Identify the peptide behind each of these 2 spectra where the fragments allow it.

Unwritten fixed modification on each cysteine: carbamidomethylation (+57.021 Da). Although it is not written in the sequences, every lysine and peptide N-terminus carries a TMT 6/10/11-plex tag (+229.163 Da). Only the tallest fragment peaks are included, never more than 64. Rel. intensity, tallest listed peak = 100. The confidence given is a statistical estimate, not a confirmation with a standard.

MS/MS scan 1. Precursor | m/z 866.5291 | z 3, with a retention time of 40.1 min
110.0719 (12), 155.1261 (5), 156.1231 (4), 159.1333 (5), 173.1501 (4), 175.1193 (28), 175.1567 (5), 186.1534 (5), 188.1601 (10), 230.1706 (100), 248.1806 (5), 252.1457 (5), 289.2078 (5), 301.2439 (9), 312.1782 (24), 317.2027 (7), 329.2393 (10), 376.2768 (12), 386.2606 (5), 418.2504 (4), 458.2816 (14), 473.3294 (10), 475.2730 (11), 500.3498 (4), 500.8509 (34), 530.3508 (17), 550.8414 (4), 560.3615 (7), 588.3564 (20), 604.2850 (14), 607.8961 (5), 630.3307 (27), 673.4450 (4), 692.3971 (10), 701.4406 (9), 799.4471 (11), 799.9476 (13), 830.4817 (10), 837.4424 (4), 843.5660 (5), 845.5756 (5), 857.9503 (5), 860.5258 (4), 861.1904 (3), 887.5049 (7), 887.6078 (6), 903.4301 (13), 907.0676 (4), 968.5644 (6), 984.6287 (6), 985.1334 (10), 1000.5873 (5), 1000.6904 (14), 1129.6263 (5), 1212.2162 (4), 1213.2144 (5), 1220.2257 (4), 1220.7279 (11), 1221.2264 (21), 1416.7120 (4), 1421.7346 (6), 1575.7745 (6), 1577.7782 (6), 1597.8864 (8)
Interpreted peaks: intact tag 230.1706, y(5)^2+ 500.8509, b(4) 630.3307, y(3) 530.3508, y(5) 1000.6904, b(2) 458.2816, b(11)^2+ M+1 799.9476, y(1) 376.2768, b(11)^2+ 799.4471, b(9)^2+ 692.3971, b(1) 329.2393, y(2) 473.3294, y(12)^2+ M+1 985.1334, a(1) 301.2439, b(11) 1597.8864, y(4) 887.6078, y(12)^2+ 984.6287, y(7)^2+ 607.8961, b(6)^2+ 550.8414, parent-H2O^3+ 860.5258
Interpretation: VEGDIKGPEVDIKGPK, 0.50 or VEGDLKGPEVDIKGPK, 0.50
Mass alone cannot separate the I and L versions.
Probably mixed in: STGLIEGLEYEHR (2+), giving y(1) 175.1193, y(2) 312.1782, b(2) 418.2504, b(3) 475.2730, b(4) 588.3564, y(4) 604.2850, b(5) 701.4406, b(6) 830.4817, b(7) 887.5049, y(7) 903.4301, b(8) 1000.5873, b(9) 1129.6263, y(12) 1416.7120, b(11) 1421.7346

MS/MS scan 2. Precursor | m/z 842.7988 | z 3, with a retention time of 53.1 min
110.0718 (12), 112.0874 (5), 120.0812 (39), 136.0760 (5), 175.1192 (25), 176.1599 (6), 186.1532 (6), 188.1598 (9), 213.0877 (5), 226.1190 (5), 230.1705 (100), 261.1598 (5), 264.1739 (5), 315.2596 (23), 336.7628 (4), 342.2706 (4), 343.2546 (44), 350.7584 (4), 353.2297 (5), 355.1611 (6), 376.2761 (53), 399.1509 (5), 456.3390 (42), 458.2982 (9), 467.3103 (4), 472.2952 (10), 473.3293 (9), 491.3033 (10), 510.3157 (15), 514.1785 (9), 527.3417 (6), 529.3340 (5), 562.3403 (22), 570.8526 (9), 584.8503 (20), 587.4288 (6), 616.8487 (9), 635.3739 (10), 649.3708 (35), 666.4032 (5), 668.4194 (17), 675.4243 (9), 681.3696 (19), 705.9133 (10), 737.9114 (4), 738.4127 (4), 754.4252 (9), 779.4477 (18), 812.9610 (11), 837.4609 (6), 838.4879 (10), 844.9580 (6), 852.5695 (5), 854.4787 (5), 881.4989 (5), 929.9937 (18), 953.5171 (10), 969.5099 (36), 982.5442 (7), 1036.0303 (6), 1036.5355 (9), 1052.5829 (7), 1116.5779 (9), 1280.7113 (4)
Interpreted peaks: intact tag 230.1705, b(1) 343.2546, b(2) 456.3390, imm(F) 120.0812, b(7) 969.5099, y(12)^2+ 649.3708, y(1) 175.1192, a(1) 315.2596, y(14)^2+ 779.4477, y(17)^2+ 929.9937, b(4) 668.4194, y(4)-NH3 510.3157, y(13)^2+ 705.9133, b(8) 1116.5779, int PDGED 514.1785, y(19)^2+ M+1 1036.5355, y(9)-NH3 982.5442, y(4) 527.3417, y(19)^2+ 1036.0303, y(8)-NH3 881.4989, imm(R-NH3) 112.0874, y(4)^2+ 264.1739, int PDGE 399.1509, b(6) 854.4787, int PD 213.0877, int FL 261.1598, y(6)-NH3 666.4032, int PVR 353.2297, y(12)-NH3 1280.7113
Interpretation: ILPDGEDFLAVQTSQGVPVRR, 0.90
PTMs: only the fixed ones

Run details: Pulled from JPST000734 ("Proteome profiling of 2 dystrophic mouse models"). Species: Mus musculus. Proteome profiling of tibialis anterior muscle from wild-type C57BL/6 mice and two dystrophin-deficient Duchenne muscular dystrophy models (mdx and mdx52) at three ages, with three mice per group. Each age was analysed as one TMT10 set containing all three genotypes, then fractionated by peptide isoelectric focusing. Digestion: trypsin. The mass spectrometer used was Q Exactive, with HCD as the fragmentation method.